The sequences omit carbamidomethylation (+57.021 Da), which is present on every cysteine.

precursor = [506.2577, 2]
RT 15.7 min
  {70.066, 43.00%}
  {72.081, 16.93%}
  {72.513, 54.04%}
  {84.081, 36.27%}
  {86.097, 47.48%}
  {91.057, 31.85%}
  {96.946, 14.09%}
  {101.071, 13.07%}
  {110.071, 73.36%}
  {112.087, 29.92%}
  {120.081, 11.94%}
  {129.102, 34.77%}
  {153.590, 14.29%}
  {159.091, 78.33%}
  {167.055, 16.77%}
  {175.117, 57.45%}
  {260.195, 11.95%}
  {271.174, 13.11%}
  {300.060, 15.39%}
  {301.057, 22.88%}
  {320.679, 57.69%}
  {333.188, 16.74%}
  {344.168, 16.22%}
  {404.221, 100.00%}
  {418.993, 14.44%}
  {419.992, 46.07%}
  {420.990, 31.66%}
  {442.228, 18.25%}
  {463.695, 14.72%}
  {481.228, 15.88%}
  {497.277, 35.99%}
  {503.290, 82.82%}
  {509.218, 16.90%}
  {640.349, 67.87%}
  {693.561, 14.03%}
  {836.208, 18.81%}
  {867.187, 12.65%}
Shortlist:
  AGGWHVAGTR	confident
Chemical formula: C44H66N16O12
Precursor error: -3.7 ppm
Matched intensity: 53%
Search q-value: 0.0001
Protein match: Uncharacterized protein (NITMOv2_1331, A0A0K2GA57)
Residues: 251-260
Precursor neutral mass: 1010.501 Da
Ions assigned:
72.08,immonium V
101.07,a2
110.07,immonium H
112.09,immonium R-17
159.09,immonium W
175.12,y1
320.68,y6^2
333.19,y3
404.22,y4
442.23,y8^2
481.23,a5
503.29,y5
509.22,b5
640.35,y6

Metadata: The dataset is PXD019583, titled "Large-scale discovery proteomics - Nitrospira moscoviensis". The sample analysed here came from Nitrospira moscoviensis. The sample: run type: fraction series; strain: M-1; genome: NZ_CP011801.1; material: cells; medium: NOB mineral salts medium with nitrite; setting: membrane bioreactor, steady state; extract: soluble protein fraction, high pH reversed-phase fractionated; fraction: high pH fraction 4. Proteins were cut into peptides with trypsin. Spectra were acquired on Q Exactive.